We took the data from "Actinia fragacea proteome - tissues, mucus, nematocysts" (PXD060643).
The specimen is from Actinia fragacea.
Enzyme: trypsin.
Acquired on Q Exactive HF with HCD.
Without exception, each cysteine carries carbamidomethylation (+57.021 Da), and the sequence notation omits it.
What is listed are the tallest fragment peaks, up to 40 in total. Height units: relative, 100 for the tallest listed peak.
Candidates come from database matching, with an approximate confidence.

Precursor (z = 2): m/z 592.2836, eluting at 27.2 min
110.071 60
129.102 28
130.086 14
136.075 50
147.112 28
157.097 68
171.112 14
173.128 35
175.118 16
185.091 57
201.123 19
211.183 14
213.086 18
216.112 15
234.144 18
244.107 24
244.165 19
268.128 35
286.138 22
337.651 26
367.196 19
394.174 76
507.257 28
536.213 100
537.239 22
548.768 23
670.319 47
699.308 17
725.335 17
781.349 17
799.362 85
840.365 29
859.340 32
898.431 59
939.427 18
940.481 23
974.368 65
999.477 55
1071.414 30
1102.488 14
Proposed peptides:
  SPTVEYICSK (almost certain, 99%)
PTMs: only the fixed ones
Theoretical neutral mass: 1182.5591 Da
Precursor error: -5.4 ppm
Cleavages seen: 9 of 9
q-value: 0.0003
Order not shown by the fragments: none
Peaks accounted for: 129.102 is y1-H2O+; 130.086 is y1-NH3+; 136.075 is imm. Y; 147.112 is y1+; 157.097 is a2+; 173.128 is internal TV-CO; 185.091 is b2+; 201.123 is internal TV; 234.144 is y2+; 268.128 is b3-H2O+; 286.138 is b3+; 367.196 is b4-H2O+; 394.174 is y3+; 507.257 is y4+; 548.768 is y9++; 670.319 is y5+; 781.349 is y6-H2O+; 799.362 is y6+; 898.431 is y7+; 999.477 is y8+